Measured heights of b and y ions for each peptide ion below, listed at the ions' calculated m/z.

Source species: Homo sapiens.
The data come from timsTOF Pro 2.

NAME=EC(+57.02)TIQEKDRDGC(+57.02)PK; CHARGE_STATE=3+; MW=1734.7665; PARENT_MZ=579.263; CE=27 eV
391.128;36(b3) 461.218;35(y4) 488.237;80(y8^2) 504.212;44(b4) 552.759;38(y9^2) 580.772;65(b9^2) 616.788;85(y10^2) 673.330;100(y11^2)
723.854;57(y12^2) 803.869;46(y13^2) 847.373;45(y7)
$$$$

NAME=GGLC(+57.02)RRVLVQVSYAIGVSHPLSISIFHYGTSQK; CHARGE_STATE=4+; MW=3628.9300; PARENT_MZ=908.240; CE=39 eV
520.273;73(y5) 640.835;56(y11^2) 683.336;58(y6) 684.351;34(y12^2) 789.420;73(y14^2) 820.395;66(y7) 967.463;61(y8) 1027.060;76(b19^2)
1080.547;100(y9) 1167.579;41(y10)
$$$$

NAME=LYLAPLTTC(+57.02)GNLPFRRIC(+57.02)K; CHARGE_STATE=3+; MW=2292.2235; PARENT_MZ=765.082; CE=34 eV
277.155;55(b2) 390.239;59(b3) 461.276;34(b4) 488.779;63(y7^2) 671.413;24(b6) 868.458;54(y14^2) 879.498;16(y6) 916.985;86(y15^2)
937.509;48(b16^2) 952.503;100(y16^2) 1009.045;35(y17^2) 1074.066;39(b18^2) 1090.577;55(y18^2)
$$$$

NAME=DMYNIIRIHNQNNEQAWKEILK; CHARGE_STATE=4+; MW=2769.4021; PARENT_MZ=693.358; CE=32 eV
247.075;67(b2) 260.197;69(y2) 410.138;71(b3) 444.271;73(y7^2) 508.300;43(y8^2) 630.419;85(y5) 637.265;72(b5) 686.865;56(y11^2)
750.894;100(y12^2) 807.915;68(y13^2) 813.894;92(b13^2) 816.498;53(y6) 878.415;45(b14^2) 887.535;79(y7) 932.987;69(y15^2) 977.963;29(b16^2)
1019.534;39(b8) 1135.050;64(b18^2) 1144.636;27(y9) 1156.593;17(b9) 1258.679;38(y10)
$$$$

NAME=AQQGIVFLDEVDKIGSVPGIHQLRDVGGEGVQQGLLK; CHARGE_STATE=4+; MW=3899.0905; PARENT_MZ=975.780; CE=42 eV
328.162;47(b3) 385.183;100(b4) 430.302;36(y4) 498.267;70(b5) 597.336;94(b6) 744.404;40(b7) 778.920;57(b14^2) 842.509;35(y8)
850.946;42(b16^2) 900.481;62(b17^2) 917.500;54(y17^2) 971.552;58(y9) 972.515;6(b9) 977.518;29(b19^2) 1028.573;41(y10) 1051.079;64(y20^2)
1101.557;50(b10) 1102.589;12(b21^2) 1166.618;35(b22^2) 1172.640;33(y23^2) 1200.626;30(b11) 1315.653;49(b12) 1358.724;11(b25^2)
$$$$

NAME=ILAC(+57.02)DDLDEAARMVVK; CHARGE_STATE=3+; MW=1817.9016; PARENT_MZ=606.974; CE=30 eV
227.175;13(b2) 246.181;18(y2) 352.218;16(y6^2) 387.736;23(y7^2) 458.243;11(b4) 476.290;20(y4) 566.313;11(y10^2) 623.827;19(y11^2)
632.391;8(y5) 681.340;12(y12^2) 688.297;6(b6) 703.428;6(y6) 761.355;33(y13^2) 774.465;10(y7) 787.371;8(b14^2) 796.874;100(y14^2)
853.416;46(y15^2) 903.508;13(y8) 1018.535;10(y9) 1116.488;9(b10) 1131.619;10(y10) 1246.646;9(y11)
$$$$